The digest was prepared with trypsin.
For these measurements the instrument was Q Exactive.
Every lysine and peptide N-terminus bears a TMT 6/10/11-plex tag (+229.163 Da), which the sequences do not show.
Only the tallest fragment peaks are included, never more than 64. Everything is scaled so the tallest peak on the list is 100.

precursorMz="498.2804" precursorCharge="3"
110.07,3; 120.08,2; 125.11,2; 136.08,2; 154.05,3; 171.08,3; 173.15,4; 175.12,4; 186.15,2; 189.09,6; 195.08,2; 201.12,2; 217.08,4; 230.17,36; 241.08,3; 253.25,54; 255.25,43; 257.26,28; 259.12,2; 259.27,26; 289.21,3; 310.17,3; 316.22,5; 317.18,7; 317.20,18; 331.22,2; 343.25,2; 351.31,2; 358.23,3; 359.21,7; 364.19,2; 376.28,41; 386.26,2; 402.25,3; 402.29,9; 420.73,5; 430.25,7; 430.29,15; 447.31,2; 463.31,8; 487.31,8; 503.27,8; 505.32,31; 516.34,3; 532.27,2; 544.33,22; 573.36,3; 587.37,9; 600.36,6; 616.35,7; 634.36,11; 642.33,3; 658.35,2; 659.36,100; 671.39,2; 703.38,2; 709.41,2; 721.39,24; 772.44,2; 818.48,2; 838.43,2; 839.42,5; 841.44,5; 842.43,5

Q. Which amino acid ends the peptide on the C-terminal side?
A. Residue: lysine (K).

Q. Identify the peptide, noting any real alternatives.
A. SLNDISEEK (confidence 99%)

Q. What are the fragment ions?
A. 189.09 [int SE-CO] | 201.12 [int IS] | 217.08 [int SE] | 230.17 [intact tag] | 289.21 [a1] | 317.20 [b1] | 376.28 [y1] | 402.29 [a2] | 430.29 [b2] | 487.31 [y2-H2O] | 505.32 [y2] | 516.34 [a3] | 532.27 [y7++] | 544.33 [b3] | 616.35 [y3-H2O] | 634.36 [y3] | 642.33 [b4-NH3] | 659.36 [b4] | 703.38 [y4-H2O] | 721.39 [y4] | 772.44 [b5]

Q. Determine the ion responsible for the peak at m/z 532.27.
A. The ion observed at m/z 532.27 is y7++. It represents the last 7 residues (NDISEEK), charge 2+.

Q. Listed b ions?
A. b1, b2, b3, b4 and b5.